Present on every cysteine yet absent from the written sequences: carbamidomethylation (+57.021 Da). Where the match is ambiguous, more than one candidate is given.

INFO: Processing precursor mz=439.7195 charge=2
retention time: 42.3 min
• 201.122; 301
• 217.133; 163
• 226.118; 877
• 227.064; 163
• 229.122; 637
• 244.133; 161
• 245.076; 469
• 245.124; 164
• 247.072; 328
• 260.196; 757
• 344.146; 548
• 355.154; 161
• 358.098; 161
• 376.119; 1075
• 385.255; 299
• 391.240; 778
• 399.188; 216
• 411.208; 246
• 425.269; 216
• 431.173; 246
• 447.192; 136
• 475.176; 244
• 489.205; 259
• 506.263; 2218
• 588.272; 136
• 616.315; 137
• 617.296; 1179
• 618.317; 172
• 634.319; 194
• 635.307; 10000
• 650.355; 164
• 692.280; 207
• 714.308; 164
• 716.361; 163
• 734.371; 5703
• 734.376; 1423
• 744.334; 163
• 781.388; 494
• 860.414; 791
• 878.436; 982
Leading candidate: GSVEDMLK - firm
Precursor mass error: +3.3 ppm; Matched intensity: 66%; Cleavages seen: 6 of 7; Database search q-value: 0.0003; Precursor neutral mass: 877.424 Da
Assigned peaks: 226.118 is b3-H2O, 244.133 is b3, 245.076 is internal ED, 245.124 is y4-NH3++, 260.196 is y2, 344.146 is internal VED, 355.154 is b4-H2O, 376.119 is internal EDM, 391.240 is y3, 411.208 is y7++, 489.205 is internal EDML, 506.263 is y4, 617.296 is y5-H2O, 635.307 is y5, 714.308 is b7-H2O, 716.361 is y6-H2O, 734.376 is y6, 878.436 is parent

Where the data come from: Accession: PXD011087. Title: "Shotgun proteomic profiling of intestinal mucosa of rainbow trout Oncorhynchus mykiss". This sample is of Oncorhynchus mykiss origin. The sample: material: posterior intestinal mucosa; treatment: mock exposure (sterile tryptic soya broth); time: 3 days post exposure; extract: FASP tryptic digest. Proteins were subjected to digestion with trypsin. Mass spectrometer: TripleTOF 5600.